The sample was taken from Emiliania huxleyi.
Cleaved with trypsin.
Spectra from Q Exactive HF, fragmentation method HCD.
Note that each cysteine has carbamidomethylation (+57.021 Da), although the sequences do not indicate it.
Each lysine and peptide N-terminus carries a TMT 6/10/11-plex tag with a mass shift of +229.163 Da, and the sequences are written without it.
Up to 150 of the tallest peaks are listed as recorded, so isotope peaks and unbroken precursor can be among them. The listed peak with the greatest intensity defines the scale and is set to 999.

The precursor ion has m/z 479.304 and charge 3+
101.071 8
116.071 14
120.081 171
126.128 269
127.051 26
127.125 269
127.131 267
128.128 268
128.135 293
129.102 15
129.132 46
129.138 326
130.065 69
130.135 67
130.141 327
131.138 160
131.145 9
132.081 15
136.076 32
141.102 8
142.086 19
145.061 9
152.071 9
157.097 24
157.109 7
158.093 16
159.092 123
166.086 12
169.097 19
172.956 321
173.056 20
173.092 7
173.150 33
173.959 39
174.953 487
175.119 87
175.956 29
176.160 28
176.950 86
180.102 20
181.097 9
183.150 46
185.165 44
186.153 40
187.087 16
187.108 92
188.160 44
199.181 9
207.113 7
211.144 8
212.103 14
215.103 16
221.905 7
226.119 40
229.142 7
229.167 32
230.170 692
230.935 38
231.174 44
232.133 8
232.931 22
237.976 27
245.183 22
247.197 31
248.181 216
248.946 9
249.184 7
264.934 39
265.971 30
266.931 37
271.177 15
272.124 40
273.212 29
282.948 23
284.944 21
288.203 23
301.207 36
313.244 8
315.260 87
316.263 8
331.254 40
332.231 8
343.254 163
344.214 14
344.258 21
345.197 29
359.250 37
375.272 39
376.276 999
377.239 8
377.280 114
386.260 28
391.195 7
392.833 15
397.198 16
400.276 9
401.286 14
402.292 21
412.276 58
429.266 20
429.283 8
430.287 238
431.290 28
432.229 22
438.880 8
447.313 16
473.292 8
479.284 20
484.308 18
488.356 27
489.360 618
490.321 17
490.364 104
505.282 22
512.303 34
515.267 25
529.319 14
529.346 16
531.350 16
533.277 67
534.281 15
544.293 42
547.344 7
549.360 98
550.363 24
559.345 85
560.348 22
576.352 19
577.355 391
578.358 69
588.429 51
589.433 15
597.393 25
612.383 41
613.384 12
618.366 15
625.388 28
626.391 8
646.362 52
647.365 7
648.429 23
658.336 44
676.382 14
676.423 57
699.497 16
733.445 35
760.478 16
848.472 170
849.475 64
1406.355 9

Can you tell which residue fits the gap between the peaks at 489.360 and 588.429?
Gap 99.069: valine (V), residue mass 99.068.

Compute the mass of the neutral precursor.
M = (m/z − 1.00728) × 3 = 1434.890 Da.

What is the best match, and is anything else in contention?
ISFVGDVLK (high)

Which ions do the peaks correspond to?
* 376.28 = y1
* 230.17 = whole tag
* 489.36 = y2
* 577.36 = b3
* 130.14 = tag reporter
* 129.14 = tag reporter
* 128.14 = tag reporter
* 127.13 = tag reporter
* 126.13 = tag reporter
* 128.13 = tag reporter
* 127.13 = tag reporter
* 430.29 = b2
* 120.08 = immonium F
* 848.47 = b6
* 343.25 = b1
* 131.14 = tag reporter
* 377.28 = y1 isotope
* 490.36 = y2 isotope
* 549.36 = a3
* 187.11 = internal DV-CO
* 315.26 = a1
* 559.35 = b3-H2O
* 578.36 = b3 isotope
* 130.14 = tag reporter
* 849.48 = b6 isotope
* 412.28 = b2-H2O
* 676.42 = b4
* 588.43 = y3
* 129.13 = tag reporter
* 231.17 = whole tag isotope
* 272.12 = internal VGD
* 359.25 = y1-NH3
* 733.45 = b5
* 431.29 = b2 isotope
* 157.10 = internal VG
* 550.36 = a3 isotope
* 648.43 = a4
* 560.35 = b3-H2O isotope
* 245.18 = y2++
* 402.29 = a2
* 344.26 = b1 isotope
* 173.06 = internal GD
* 760.48 = y5
* 215.10 = internal DV
* 589.43 = y3 isotope
* 129.10 = internal VG-CO
* 131.15 = tag reporter
* 145.06 = internal GD-CO
* 316.26 = a1 isotope
* 391.20 = internal SFVG

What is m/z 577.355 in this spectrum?
The peak at m/z 577.355 is b3: the first 3 residues (ISF), charge 1+.

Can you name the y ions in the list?
y1, y2, y3 and y5.

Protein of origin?
Uroporphyrinogen decarboxylase (UROD1, R1G0H9), residues 150 to 158.

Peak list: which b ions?
b1, b2, b3, b4, b5 and b6.